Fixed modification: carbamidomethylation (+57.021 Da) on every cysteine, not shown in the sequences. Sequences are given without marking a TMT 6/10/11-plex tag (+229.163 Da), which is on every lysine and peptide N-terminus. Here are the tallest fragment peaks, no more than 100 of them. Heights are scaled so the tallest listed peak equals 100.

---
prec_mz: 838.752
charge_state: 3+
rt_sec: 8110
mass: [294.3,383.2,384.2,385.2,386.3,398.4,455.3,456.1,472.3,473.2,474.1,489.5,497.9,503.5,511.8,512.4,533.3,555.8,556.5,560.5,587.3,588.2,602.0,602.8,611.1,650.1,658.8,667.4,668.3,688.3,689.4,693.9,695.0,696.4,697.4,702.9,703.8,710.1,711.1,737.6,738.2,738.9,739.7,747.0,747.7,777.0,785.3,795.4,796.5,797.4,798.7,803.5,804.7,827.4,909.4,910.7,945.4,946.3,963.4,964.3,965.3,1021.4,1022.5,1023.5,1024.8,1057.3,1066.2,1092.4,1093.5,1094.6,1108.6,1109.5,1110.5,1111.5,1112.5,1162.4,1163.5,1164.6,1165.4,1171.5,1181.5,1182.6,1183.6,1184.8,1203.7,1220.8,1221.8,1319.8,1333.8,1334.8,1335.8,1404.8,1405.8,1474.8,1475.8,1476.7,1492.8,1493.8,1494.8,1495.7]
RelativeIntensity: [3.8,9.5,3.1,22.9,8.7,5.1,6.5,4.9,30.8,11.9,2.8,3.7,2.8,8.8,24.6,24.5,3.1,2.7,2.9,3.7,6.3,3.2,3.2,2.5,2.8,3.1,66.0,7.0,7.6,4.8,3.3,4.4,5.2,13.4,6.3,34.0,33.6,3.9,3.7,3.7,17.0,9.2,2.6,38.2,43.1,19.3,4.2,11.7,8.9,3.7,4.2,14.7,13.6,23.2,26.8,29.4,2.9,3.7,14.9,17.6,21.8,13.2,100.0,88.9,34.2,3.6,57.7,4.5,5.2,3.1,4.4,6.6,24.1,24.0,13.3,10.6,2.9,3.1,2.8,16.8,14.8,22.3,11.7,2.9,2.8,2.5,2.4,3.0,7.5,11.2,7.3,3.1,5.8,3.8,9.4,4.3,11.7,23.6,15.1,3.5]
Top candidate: ESSYVNIPTIAFCDTDSPLR - 0.99
Formula: C107[13C]4H173N26[15N]O37S; Calculated mass: 2513.2311 Da; Matched intensity: 42%; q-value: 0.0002; Protein: Small ribosomal subunit protein uS2 (PAPYR_6278, A0ABQ8UFG5); Location: 447-466; Neutral mass: 2513.234 Da; Residues whose order the peaks leave open: E1-S3, P8-I10, C13-D14, P18-R20
Ion assignments:
y3 385.2
y4 472.3
y5 587.3
y5²⁺ 294.3
y6 688.3
y8 963.4
y9 1110.5
y9²⁺ 555.8
y10 1181.5
y13 1492.8
y13²⁺ 747.0
b3 533.3
b4 696.4
b5 795.4
b6 909.4
b7 1022.5
b7²⁺ 511.8
b10 1333.8
b10²⁺ 667.4
b11 1404.8
b11²⁺ 702.9
b15²⁺ 964.3
y8-H2O 945.4
y8-NH3 946.3
y9-H2O 1092.4
y9-NH3 1093.5
b10-H2O²⁺ 658.8
a4 668.3
y7 or y14²⁺ 803.5
y4 iso1 473.2
y5 iso1 588.2
b4 iso1 697.4
y9-NH3 iso1 1094.6

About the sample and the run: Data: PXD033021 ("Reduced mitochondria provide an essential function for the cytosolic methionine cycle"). In terms of species, the sample is from Paratrimastix pyriformis. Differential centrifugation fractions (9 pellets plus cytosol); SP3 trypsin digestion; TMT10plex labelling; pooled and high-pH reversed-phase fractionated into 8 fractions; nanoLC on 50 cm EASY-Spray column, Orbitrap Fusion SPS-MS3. Recorded for this sample: material: cells; tmt channels: differential centrifugation subcellular fractions (LOPIT). The protein sample was treated with trypsin for digestion. Instrument: Orbitrap Fusion; fragmentation: CID. The fragment scans are low resolution (about ±0.5 m/z).